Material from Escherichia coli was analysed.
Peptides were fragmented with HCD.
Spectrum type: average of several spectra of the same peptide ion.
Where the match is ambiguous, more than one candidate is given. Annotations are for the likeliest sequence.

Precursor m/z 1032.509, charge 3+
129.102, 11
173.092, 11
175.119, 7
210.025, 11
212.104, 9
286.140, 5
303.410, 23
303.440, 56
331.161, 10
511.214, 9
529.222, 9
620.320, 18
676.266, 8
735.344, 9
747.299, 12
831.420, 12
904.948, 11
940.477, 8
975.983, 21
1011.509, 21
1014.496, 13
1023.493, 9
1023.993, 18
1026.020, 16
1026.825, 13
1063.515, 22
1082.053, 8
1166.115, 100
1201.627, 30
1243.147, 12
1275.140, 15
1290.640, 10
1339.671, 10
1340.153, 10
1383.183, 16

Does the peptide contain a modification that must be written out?
Yes. Modification entry: oxidation on M7 and carbamidomethylation on C27.

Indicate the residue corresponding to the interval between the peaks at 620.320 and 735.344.
The interval measures 115.024 and matches aspartate (D), residue mass 115.027.

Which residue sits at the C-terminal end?
Arginine, symbol R.

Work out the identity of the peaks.
175.12 = y1 +R | 620.32 = y5 | 735.34 = y6 +D | 1063.52 = y9 +TNL | 1290.64 = y11 +NI | 831.42 = y15++ | 904.95 = y16++ +F | 940.48 = y17++ +A | 975.98 = y18++ +A | 1082.05 = y20++ +LV | 1166.12 = y22++ +PA | 1201.63 = y23++ +A | 1275.14 = y24++ +M[Oxidation] | 1339.67 = y25++ +E | 1383.18 = y26++ +S | 173.09 = b2 +AT | 331.16 = b4 +GT | 1243.15 = y24-CH4SO++ | 212.10 = b3-H2O | 529.22 = b6-H2O | 676.27 = b7-H2O | 747.30 = b8-H2O | 1026.83 = precursor-NH3+++ | 1340.15 = y25++ isotope

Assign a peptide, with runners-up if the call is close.
ATGTSEM[Oxidation]APALVAAFGGKENITNLDAC[Carbamidomethyl]ITR
Certainty: 0.99
Close rivals: -

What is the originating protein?
PTS system glucose-specific EIICB component (ptsG, P69786), residues 395 to 424.

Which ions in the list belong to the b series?
b2 and b4.

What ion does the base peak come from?
m/z 1166.115 corresponds to y22++, i.e. the last 22 residues (PALVAAFGGKENITNLDACITR), charge 2+.

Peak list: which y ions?
y1, y5, y6, y9, y11, y15, y16, y17, y18, y20, y22, y23, y24, y25 and y26.